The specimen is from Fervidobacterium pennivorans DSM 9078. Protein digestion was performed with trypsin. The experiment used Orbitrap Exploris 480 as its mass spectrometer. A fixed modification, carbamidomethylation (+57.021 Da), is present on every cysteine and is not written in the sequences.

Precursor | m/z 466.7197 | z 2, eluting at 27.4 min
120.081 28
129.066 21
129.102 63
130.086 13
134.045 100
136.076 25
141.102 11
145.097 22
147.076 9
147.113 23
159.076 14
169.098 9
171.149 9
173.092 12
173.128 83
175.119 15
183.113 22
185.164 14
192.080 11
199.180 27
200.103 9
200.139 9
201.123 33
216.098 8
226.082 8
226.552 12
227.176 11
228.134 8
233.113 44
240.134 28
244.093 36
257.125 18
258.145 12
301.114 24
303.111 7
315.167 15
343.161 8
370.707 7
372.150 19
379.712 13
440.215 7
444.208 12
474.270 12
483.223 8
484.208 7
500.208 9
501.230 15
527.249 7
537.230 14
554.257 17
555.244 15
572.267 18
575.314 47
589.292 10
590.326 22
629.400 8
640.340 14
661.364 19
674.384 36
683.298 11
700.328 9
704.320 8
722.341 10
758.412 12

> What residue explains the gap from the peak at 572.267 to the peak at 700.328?
The interval measures 128.061 and matches glutamine (Q), residue mass 128.059.

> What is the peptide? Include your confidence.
{"SLNEGAQVD": "99%"}

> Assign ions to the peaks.
y1 = 134.05 | a2 = 173.13 | b2-18 = 183.11 | b2 = 201.12 | y2 = 233.11 | internal-GAQ = 257.13 | internal-NEG = 301.11 | b3 = 315.17 | y3-18 = 343.16 | internal-NEGA = 372.15 | b4 = 444.21 | b5-18 = 483.22 | b5-17 = 484.21 | b5 = 501.23 | b6-18 = 554.26 | b6-17 = 555.24 | b6 = 572.27 | b7-17 = 683.30 | b7 = 700.33

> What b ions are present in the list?
b2, b3, b4, b5, b6 and b7.

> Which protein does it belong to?
Rubrerythrin diiron-binding domain-containing protein (Ferpe_2009, H9UEW3), residues 55 to 63.